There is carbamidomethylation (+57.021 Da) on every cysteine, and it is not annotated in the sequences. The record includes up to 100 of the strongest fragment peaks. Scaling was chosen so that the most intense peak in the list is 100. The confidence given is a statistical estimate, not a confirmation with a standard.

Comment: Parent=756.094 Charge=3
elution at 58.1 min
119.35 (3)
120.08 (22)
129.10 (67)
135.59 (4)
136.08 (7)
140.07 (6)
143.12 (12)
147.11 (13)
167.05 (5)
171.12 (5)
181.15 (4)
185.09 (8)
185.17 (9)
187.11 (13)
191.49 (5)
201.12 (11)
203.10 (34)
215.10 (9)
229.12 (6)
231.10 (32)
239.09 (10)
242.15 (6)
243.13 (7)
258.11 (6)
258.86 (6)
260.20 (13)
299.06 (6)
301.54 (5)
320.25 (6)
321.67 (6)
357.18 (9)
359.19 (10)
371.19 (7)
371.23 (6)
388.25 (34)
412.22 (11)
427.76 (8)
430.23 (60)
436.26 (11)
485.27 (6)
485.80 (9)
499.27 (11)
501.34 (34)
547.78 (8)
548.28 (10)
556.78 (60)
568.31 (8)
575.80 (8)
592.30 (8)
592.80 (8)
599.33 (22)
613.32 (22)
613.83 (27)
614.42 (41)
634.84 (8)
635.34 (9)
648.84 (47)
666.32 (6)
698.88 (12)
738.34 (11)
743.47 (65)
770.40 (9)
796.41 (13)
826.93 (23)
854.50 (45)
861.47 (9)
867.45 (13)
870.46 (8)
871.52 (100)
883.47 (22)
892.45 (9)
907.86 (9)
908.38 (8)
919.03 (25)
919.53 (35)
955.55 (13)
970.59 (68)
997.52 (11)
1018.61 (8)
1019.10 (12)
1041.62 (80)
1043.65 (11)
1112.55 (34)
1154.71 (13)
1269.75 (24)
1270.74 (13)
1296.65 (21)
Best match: TEKAPKDQVDIAVQELLQLK
Certainty: 0.99
Formula: C100H172N26O33 | Theoretical neutral mass: 2265.2580 Da | Intensity explained: 76% | Bonds covered: 15 of 19 | Protein match: Bifunctional glutamate/proline--tRNA ligase (EPRS1, P07814) | Precursor neutral mass: 2265.260 Da
Interpreted peaks: y1-18 at 129.10, y1 at 147.11, int VD-28 at 187.11, int DI-28 at 201.12, a2 at 203.10, int VD at 215.10, int DI at 229.12, b2 at 231.10, int LQ at 242.15, int EL at 243.13, y2 at 260.20, int VQE at 357.18, b3 at 359.19, int QEL at 371.19, y3-17 at 371.23, y3 at 388.25, b4-18 at 412.22, y7-17^2 at 427.76, b4 at 430.23, y7^2 at 436.26, y8^2 at 485.80, b9^2 at 499.27, y4 at 501.34, b10-18^2 at 547.78, b10-18^2+i at 548.28, b10^2 at 556.78, int PKDQV at 568.31, b11^2 at 613.32, b11^2+i at 613.83, y5 at 614.42, b12^2 at 648.84, y6 at 743.47, b7 at 770.40, b15^2 at 826.93, y7-17 at 854.50, y7 at 871.52, b16^2 at 883.47, y16^2 at 919.03, y16^2+i at 919.53, y8 at 970.59, b9 at 997.52, y9 at 1041.62, b10 at 1112.55, y10 at 1154.71, y11 at 1269.75

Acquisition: Taxonomy: Homo sapiens. The digestion used trypsin. The data were collected using HCD fragmentation.